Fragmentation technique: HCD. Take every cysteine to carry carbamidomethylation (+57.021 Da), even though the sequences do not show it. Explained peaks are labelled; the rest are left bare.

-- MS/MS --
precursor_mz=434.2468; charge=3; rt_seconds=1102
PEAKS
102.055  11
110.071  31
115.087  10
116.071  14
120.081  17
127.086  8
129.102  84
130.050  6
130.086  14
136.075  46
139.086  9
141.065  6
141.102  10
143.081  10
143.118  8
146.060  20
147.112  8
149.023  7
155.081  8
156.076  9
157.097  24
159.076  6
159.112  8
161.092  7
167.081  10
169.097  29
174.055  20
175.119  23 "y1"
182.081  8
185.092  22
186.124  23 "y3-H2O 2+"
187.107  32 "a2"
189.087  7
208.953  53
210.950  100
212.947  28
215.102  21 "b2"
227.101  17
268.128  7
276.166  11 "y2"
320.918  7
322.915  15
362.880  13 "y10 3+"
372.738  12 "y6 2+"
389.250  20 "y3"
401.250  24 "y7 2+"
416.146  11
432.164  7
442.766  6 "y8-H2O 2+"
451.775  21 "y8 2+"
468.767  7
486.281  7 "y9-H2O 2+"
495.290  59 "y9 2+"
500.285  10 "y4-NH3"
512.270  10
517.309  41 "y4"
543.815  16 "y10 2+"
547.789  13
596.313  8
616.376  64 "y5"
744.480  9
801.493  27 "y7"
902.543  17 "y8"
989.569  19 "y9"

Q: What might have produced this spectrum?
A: VDPSTGKVQLTR [0.99]